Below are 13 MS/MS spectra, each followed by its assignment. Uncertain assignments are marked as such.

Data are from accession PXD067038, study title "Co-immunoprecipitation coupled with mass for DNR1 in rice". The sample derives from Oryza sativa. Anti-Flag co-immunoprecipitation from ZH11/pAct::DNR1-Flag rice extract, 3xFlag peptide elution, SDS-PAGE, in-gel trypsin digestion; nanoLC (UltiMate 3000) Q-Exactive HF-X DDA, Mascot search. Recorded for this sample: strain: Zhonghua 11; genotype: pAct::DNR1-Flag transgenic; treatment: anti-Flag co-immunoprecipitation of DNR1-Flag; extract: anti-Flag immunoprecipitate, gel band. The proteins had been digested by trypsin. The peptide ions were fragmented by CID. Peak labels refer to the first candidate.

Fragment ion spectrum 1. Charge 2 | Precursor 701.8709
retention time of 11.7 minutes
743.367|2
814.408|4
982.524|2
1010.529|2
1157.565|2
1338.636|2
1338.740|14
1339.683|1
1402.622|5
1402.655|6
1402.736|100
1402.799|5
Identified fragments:
743.367  b6
814.408  b7
1010.529  b9
1157.565  b10
1402.736  precursor
Likeliest peptide: RAVETE[Carbamidomethyl]APVM[Oxidation]VK 10% or RAVE[Carbamidomethyl]TEAPVM[Oxidation]VK 10% or [Carbamidomethyl]-RAVETEAPVM[Oxidation]VK 10%
Positional isomers that this scan does not fully resolve.

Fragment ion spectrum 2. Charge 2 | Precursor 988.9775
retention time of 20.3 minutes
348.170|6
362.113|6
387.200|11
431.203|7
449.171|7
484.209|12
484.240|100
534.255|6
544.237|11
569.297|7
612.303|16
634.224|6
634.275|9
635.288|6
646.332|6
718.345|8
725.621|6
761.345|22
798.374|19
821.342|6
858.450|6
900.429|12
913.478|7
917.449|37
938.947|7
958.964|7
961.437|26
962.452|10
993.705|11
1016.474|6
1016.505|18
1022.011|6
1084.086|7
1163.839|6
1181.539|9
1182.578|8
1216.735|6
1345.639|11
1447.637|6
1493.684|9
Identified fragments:
484.240  y5
612.303  y6
798.374  y7
961.437  y8
449.171  b4
761.345  b7
917.449  b9
1016.505  b10
1493.684  b13
544.237  b5-H2O
900.429  b9-NH3
Likeliest peptide: DVM[Oxidation]SLAQGVVYWQPPEAA 90%

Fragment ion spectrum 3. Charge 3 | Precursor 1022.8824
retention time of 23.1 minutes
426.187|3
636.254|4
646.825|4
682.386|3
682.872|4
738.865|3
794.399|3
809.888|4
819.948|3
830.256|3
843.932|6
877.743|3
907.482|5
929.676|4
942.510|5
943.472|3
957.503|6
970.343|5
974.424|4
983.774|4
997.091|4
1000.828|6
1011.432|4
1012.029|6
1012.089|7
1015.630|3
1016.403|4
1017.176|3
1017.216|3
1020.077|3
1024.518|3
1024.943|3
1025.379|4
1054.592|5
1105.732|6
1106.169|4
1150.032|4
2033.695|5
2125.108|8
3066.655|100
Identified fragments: none
Likeliest peptide: unknown

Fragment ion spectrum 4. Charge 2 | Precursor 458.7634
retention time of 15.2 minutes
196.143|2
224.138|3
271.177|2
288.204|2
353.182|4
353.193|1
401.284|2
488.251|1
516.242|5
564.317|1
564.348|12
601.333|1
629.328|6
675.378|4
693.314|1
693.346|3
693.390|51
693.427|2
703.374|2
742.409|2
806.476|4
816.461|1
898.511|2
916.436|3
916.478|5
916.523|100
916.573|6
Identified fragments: none
Likeliest peptide: no confident match

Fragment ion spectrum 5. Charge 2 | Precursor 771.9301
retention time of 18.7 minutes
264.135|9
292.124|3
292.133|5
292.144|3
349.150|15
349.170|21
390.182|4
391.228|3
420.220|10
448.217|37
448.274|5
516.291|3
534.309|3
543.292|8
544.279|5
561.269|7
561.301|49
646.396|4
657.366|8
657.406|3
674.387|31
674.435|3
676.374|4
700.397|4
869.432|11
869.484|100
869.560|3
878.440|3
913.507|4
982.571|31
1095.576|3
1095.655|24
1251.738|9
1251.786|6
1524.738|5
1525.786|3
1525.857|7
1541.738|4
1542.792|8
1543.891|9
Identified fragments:
657.406  y6
869.484  y8
982.571  y9
1095.655  y10
1251.738  y12
292.133  b2
349.150  b3
448.217  b4
561.301  b5
674.387  b6
543.292  b5-H2O
264.135  a2
646.396  a6
Likeliest peptide: [Carbamidomethyl]-SFGVLIPDQGIALR 35%

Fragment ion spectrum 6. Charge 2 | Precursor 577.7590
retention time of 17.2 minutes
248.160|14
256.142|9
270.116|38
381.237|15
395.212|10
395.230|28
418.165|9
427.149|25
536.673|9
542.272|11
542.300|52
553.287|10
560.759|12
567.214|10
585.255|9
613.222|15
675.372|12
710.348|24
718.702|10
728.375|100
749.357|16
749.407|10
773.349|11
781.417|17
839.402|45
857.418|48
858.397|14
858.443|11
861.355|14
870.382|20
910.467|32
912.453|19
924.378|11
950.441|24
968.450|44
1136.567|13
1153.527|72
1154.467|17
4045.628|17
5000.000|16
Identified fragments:
248.160  y2
395.230  y3
542.300  y4
728.375  y5
857.418  y6
968.450  y7
427.149  b4
613.222  b5
839.402  y6-H2O
950.441  y7-H2O
Likeliest peptide: DAE[Dehydrated]EWFFTK 85% or DAEE[Dehydrated]WFFTK 5%
Positional isomers that this scan does not fully resolve.

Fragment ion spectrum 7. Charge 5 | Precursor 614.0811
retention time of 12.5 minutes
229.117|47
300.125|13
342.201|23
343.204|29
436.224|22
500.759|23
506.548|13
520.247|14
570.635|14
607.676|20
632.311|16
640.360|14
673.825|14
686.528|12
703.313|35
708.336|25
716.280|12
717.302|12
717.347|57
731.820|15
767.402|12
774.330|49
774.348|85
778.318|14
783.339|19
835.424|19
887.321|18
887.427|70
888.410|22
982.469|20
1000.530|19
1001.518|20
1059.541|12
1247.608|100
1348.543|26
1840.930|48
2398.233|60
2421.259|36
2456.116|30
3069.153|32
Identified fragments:
520.247  y6
835.424  y9
1247.608  y13
673.825  y14++
717.347  y15++
1348.543  b12
708.336  y15-H2O++
Likeliest peptide: EESRMSGEC[Carbamidomethyl]APNVSVSVSTSHTTISGGGSR 60%

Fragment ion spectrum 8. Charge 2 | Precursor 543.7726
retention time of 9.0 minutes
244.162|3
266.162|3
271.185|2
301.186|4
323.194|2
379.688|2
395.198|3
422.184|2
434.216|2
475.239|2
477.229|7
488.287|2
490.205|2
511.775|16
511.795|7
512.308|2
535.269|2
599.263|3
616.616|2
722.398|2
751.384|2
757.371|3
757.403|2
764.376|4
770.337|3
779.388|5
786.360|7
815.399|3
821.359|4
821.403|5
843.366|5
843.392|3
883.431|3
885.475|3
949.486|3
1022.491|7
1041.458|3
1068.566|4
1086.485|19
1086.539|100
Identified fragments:
244.162  y2
488.287  y4
949.486  y7
475.239  y7++
266.162  b2
599.263  b4
843.392  b6
434.216  b3-H2O
779.388  b6-CH4SO
511.775  precursor-CH4SO++
535.269  precursor-NH3++
1086.539  precursor
Likeliest peptide: HKE[Carbamidomethyl]M[Oxidation]PFPK 35%

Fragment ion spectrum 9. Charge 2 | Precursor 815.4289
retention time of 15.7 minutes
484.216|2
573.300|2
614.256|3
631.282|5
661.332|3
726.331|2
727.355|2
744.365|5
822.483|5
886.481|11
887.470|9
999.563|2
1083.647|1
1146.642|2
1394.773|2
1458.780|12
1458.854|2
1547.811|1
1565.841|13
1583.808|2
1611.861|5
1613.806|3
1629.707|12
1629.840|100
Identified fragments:
661.332  y5
886.481  y7
999.563  y8
1146.642  y9
1458.780  y13
484.216  b6
631.282  b7
744.365  b8
822.483  y7-CH4SO
1394.773  y13-CH4SO
614.256  b7-NH3
1629.840  precursor
573.300  int(PSGAFI)
Likeliest peptide: GNPSGAFIPKPM[Oxidation]LER 90%

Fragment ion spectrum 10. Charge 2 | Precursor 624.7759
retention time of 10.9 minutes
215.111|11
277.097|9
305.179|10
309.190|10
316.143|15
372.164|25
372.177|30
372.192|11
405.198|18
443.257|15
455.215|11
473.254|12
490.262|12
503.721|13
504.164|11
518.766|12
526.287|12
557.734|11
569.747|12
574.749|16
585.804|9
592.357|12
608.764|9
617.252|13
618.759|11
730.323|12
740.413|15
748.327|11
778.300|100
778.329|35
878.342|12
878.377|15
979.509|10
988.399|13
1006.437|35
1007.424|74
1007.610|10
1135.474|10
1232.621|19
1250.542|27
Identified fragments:
405.198  y3
778.329  y6
1006.437  y8
503.721  y8++
1135.474  y9
988.399  y8-H2O
Likeliest peptide: LENNNC[Carbamidomethyl]VEEK 65%

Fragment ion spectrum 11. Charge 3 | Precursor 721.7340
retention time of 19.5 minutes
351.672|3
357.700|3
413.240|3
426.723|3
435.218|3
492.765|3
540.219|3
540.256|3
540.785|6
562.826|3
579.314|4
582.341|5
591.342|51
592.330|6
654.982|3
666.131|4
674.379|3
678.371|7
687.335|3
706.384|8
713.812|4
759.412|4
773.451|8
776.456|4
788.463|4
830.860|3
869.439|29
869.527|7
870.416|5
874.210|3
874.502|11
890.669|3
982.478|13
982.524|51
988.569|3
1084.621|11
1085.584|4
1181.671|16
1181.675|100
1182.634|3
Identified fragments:
674.379  y5
773.451  y6
874.502  y7
1084.621  y9
1181.675  y10
591.342  y10++
706.384  b6
869.439  b7
435.218  b7++
982.524  b8
582.341  y10-H2O++
Likeliest peptide: KFETLSYLPPLTVE[Carbamidomethyl]DLLK 25% or KFETLSYLPPLTVED[Carbamidomethyl]LLK 10%
Positional isomers that this scan does not fully resolve.

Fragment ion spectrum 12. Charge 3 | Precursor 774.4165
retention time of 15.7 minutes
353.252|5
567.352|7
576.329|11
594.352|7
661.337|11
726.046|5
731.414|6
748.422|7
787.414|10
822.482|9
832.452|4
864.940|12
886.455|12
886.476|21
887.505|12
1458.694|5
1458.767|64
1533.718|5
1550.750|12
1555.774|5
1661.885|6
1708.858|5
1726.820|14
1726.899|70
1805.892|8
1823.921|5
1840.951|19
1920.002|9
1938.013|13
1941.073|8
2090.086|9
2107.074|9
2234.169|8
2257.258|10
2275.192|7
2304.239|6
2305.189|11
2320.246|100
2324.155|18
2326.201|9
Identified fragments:
661.337  y5
886.476  y7
1458.767  y13
1726.899  y16
1823.921  y17
822.482  y7-CH4SO
1555.774  y14-NH3
1708.858  y16-H2O
1805.892  y17-H2O
731.414  b8-H2O
Likeliest peptide: LVSVVN[Ammonia-loss]PGNPSGAFIPKPM[Oxidation]LER 30%

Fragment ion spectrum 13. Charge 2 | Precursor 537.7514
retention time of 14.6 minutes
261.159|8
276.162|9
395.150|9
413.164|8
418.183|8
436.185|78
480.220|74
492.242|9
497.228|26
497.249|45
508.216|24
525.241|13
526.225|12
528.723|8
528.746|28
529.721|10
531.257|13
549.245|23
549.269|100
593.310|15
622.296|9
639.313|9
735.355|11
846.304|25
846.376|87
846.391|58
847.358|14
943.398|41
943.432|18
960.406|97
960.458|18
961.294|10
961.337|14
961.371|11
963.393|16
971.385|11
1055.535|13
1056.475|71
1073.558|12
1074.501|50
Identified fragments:
436.185  y3
549.269  y4
735.355  y5
846.376  y6
526.225  b4
639.313  b5
418.183  y3-H2O
531.257  y4-H2O
943.398  y7-H2O
508.216  b4-H2O
622.296  b5-NH3
528.746  precursor-H2O++
Likeliest peptide: LDQ[Ammonia-loss]WLC[Carbamidomethyl]EK 60%